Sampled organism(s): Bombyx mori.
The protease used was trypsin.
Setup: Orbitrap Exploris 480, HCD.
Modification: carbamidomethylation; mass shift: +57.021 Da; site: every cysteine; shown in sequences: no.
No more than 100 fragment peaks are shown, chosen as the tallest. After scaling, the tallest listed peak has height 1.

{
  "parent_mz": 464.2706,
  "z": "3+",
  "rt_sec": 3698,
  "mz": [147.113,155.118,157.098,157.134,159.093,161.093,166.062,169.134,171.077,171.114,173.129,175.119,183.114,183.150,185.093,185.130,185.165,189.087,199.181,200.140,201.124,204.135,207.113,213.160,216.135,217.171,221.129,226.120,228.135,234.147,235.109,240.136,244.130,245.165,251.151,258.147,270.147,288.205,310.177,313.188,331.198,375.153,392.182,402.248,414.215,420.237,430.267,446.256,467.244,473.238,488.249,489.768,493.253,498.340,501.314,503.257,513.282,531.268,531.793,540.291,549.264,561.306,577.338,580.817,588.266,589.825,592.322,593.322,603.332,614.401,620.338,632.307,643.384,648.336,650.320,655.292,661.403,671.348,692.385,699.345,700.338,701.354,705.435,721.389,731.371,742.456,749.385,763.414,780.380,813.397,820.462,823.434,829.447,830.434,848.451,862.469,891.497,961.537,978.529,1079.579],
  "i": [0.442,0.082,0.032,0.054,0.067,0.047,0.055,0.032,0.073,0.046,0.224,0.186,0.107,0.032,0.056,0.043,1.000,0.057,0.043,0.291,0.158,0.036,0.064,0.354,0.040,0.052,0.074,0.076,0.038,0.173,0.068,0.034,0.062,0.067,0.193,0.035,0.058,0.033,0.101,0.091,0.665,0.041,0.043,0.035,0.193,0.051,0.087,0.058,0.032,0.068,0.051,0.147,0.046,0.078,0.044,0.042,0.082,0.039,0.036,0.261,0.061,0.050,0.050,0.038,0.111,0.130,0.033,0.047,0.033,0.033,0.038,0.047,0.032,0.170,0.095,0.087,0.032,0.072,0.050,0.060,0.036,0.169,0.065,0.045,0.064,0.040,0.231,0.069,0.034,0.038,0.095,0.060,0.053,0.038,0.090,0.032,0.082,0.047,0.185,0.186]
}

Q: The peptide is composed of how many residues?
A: 13 residues.

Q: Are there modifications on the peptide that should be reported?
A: No, none.

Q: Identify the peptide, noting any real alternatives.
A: VLVTSADKFVPSK
Certainty: high

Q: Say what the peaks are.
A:
  185.17 a2
  331.20 y3
  147.11 y1
  213.16 b2
  540.29 y10^2
  173.13 internal VT-28
  1079.58 y10
  978.53 y9
  234.15 y2
  201.12 internal VT
  489.77 y9^2
  589.83 y11^2
  183.11 internal VT-18
  820.46 y7
  313.19 y3-18
  430.27 y4
  891.50 y8
  171.08 internal TS-18
  705.44 y6
  244.13 internal DK
  446.26 y8^2
  189.09 internal TS
  185.09 internal PS
  577.34 y5
  961.54 b9
  161.09 internal TS-28
  375.15 internal TSAD
  216.14 y2-18
  580.82 y11-18^2
  157.10 y3-18^2
Likely also present: TFIMVKPDGVQR [z=3] - y1 175.12, y3 402.25, b4 493.25, b5 592.32, y6 671.35